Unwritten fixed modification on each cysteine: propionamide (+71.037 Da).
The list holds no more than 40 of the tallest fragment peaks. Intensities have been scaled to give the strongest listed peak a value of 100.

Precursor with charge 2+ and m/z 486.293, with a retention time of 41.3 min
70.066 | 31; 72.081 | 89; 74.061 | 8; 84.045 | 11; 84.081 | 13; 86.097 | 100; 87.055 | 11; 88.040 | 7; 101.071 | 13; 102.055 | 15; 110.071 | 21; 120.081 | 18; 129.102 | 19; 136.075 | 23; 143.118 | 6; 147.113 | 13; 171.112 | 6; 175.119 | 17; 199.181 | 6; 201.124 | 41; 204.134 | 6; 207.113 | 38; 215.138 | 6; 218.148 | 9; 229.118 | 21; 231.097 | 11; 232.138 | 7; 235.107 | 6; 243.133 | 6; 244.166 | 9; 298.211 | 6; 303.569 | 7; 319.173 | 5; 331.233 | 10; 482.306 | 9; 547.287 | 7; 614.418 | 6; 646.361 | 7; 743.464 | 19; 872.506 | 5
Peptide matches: {"VEEALVLAK": "high, 99%"}
Mods: none
Molecular formula: C44H78N10O14
Calculated mass: 970.5699 Da
Explained intensity: 56%
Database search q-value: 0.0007
Source protein: Transforming growth factor-beta receptor-associated protein 1 (TGFBRAP1, A7MB11)
Protein positions: 326-334
Organism: Bos taurus
Measured neutral mass: 970.571 Da
Order not fixed by the main ion series: A4-V6
Peaks accounted for: 72.081 imm(V), 84.045 imm(E-H2O), 84.081 imm(K-NH3), 86.097 imm(L/I), 102.055 imm(E), 129.102 y(1)-H2O, 147.113 y(1), 201.124 a(2), 218.148 y(2), 229.118 b(2), 331.233 y(3), 614.418 y(6), 743.464 y(7), 872.506 y(8)

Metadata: The sample was obtained from Bos taurus. Recorded for this sample: strain: German Holstein; material: kidney cortex and medulla; medium: total mixed ration, 15% crude protein. Proteolysis: trypsin. Spectra from Q Exactive HF.